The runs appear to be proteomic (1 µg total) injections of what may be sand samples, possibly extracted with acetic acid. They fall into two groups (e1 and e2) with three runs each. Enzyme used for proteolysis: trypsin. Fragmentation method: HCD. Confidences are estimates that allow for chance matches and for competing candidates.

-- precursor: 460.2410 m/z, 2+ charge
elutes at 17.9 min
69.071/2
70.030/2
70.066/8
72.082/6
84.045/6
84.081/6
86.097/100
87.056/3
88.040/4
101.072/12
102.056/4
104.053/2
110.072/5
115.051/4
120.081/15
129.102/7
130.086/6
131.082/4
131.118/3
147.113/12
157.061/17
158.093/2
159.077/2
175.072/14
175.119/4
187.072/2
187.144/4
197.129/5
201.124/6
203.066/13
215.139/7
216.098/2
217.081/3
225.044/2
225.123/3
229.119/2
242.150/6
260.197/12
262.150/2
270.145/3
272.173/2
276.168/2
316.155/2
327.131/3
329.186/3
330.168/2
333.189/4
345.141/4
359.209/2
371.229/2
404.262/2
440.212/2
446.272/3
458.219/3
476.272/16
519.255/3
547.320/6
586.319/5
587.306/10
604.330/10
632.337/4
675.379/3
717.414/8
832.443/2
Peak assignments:
147.113 → y1 +K
260.197 → y2 +I
476.272 → y4 +SE
604.330 → y5 +Q
717.414 → y6 +I
359.209 → y6++
832.443 → y7 +D
203.066 → b2 +SD
129.102 → y1-H2O
130.086 → y1-NH3
371.229 → y3-H2O
586.319 → y5-H2O
587.306 → y5-NH3
175.072 → a2
201.124 → internal-DI-CO
216.098 → internal-QS
217.081 → internal-SE
229.119 → internal-DI
242.150 → internal-IQ
327.131 → internal-QSE-H2O
330.168 → internal-SEI
345.141 → internal-QSE
84.045 → immonium E-H2O
84.081 → immonium K-NH3
86.097 → immonium L/I
88.040 → immonium D
101.072 → immonium Q
102.056 → immonium E
Likeliest peptide: SDIQSEIK (prob. 99%)
Formula: C38H66N10O16; Intensity explained: 66%; Bond coverage: 6 of 7; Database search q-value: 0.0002; Precursor neutral mass: 918.467 Da; Order taken from the database: S5-E6
Likely co-fragmented peptide: ELQTLASR (2+, m/z 459.26): y1 175.119, y2 262.150, y3 333.189, y4 446.272, y5 547.320, y6 675.379